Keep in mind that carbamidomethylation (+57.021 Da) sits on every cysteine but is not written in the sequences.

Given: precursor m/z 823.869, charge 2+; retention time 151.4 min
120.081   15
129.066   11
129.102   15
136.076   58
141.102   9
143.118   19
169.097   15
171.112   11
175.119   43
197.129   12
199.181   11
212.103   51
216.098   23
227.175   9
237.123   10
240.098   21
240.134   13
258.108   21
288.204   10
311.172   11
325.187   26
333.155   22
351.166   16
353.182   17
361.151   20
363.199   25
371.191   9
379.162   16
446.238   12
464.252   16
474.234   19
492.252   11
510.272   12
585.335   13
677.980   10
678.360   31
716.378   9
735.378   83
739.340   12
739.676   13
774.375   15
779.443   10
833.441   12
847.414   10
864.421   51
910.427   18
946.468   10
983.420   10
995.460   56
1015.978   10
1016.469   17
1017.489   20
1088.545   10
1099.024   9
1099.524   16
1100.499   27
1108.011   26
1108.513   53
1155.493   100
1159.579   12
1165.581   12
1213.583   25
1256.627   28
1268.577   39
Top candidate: GGTYLCMEGPAFSTR
Probability correct: 99%
Modified residues: only the fixed ones
Molecular formula: C70H107N19O23S2
Intensity explained: 46%
Backbone bonds with an ion: 10 of 14
Annotation:
120.081   15 imm(F)
129.066   11 unknown
129.102   15 unknown
136.076   58 imm(Y)
141.102   9 int. PA-CO
143.118   19 unknown
169.097   15 int. PA
171.112   11 unknown
175.119   43 y1
197.129   12 unknown
199.181   11 unknown
212.103   51 unknown
216.098   23 b3
227.175   9 unknown
237.123   10 unknown
240.098   21 unknown
240.134   13 unknown
258.108   21 unknown
288.204   10 unknown
311.172   11 unknown
325.187   26 unknown
333.155   22 unknown
351.166   16 a4
353.182   17 unknown
361.151   20 b4-H2O
363.199   25 y3
371.191   9 unknown
379.162   16 b4
446.238   12 unknown
464.252   16 unknown
474.234   19 b5-H2O
492.252   11 unknown
510.272   12 y4
585.335   13 unknown
677.980   10 unknown
678.360   31 y6
716.378   9 unknown
735.378   83 y7
739.340   12 unknown
739.676   13 unknown
774.375   15 unknown
779.443   10 unknown
833.441   12 unknown
847.414   10 unknown
864.421   51 y8
910.427   18 unknown
946.468   10 unknown
983.420   10 unknown
995.460   56 y9
1015.978   10 unknown
1016.469   17 unknown
1017.489   20 unknown
1088.545   10 unknown
1099.024   9 unknown
1099.524   16 unknown
1100.499   27 unknown
1108.011   26 unknown
1108.513   53 unknown
1155.493   100 y10
1159.579   12 unknown
1165.581   12 unknown
1213.583   25 unknown
1256.627   28 unknown
1268.577   39 y11

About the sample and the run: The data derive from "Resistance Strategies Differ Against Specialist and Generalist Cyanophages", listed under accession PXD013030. Sample conditions: organism: Synechococcus; treatment: cyanophage infection. Proteins were subjected to digestion with trypsin. Instrument: Q Exactive; fragmentation: HCD.